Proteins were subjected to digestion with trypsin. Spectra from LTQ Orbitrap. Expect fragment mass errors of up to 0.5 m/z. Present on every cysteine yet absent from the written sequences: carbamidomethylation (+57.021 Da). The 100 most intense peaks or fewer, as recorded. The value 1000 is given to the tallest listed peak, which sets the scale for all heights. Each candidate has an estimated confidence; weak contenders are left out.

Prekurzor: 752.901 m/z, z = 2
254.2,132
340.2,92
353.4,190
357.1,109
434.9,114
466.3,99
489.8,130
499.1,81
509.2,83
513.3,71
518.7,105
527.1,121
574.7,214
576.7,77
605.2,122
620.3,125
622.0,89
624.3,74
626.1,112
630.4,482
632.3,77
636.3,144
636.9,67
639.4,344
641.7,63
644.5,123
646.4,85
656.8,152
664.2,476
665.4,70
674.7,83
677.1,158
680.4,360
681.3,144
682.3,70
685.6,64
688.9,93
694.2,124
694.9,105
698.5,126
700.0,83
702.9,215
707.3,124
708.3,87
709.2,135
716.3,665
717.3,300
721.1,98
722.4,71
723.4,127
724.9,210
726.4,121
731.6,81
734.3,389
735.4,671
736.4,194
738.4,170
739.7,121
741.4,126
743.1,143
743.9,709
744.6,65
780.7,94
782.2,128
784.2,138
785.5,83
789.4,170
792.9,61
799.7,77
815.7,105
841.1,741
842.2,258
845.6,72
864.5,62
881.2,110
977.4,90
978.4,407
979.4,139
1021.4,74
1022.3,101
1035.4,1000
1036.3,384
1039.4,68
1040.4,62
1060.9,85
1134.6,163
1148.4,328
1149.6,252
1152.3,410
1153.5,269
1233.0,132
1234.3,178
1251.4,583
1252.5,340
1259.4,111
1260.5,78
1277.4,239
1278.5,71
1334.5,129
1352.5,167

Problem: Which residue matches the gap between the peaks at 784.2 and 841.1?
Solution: The observed gap, 56.9, agrees with the residue mass of glycine (G), 57.0.

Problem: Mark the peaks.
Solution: 357.1 -> b3, 489.8 -> y9²⁺, 499.1 -> a5, 527.1 -> b5, 574.7 -> y11²⁺, 576.7 -> b11²⁺, 624.3 -> y6, 636.3 -> a6, 639.4 -> y12²⁺, 664.2 -> b6, 743.9 -> precursor-H2O²⁺, 784.2 -> y7, 841.1 -> y8, 842.2 -> y8 iso1, 881.2 -> b8, 978.4 -> y9, 979.4 -> y9 iso1, 1021.4 -> b10-H2O, 1022.3 -> b10-NH3, 1035.4 -> y10, 1036.3 -> y10 iso1, 1039.4 -> b10, 1148.4 -> y11, 1149.6 -> y11 iso1, 1152.3 -> b11, 1153.5 -> b11 iso1, 1251.4 -> b12, 1252.5 -> b12 iso1, 1277.4 -> y12, 1278.5 -> y12 iso1, 1334.5 -> b13-H2O, 1352.5 -> b13

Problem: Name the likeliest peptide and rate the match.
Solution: VQELGHGCSALVTK(+6)
ID confidence: confident

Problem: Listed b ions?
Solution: b3, b5, b6, b8, b10, b11, b12 and b13.

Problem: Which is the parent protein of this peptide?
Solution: Talin-1 (Tln1, P26039), residues 1920 to 1933.

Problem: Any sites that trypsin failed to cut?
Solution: No.

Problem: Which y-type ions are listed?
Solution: y6, y7, y8, y9, y10, y11 and y12.